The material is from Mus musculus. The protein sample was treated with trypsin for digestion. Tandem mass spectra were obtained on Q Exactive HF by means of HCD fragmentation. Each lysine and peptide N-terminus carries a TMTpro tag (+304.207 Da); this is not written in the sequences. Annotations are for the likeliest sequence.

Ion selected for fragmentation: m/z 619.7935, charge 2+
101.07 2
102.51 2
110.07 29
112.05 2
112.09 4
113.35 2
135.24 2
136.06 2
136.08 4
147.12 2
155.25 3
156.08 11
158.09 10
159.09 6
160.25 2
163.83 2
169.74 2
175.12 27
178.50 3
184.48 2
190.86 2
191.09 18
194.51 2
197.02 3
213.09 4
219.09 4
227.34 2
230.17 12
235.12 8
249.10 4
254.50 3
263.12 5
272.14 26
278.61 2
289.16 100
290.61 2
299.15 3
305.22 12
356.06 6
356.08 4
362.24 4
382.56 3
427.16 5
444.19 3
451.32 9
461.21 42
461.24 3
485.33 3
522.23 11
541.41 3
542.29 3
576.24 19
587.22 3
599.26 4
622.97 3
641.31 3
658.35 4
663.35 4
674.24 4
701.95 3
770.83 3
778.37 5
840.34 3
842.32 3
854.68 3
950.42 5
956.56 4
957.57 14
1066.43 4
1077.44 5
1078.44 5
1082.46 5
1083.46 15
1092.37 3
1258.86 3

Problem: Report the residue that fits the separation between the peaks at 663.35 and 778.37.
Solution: The residue mass of aspartate (D) is 115.03, which matches the gap of 115.02.

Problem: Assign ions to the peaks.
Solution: 175.12 = y1; 289.16 = y2; 461.21 = y4; 576.24 = y5; 362.24 = b1; 663.35 = b3; 778.37 = b4; 950.42 = b6; 158.09 = y1-NH3; 272.14 = y2-NH3; 444.19 = y4-NH3; 674.24 = y6-NH3; 112.09 = R-NH3 immonium; 159.09 = W immonium; 305.22 = cleaved tag

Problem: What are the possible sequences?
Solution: GWDDGDNR
ID confidence: fairly high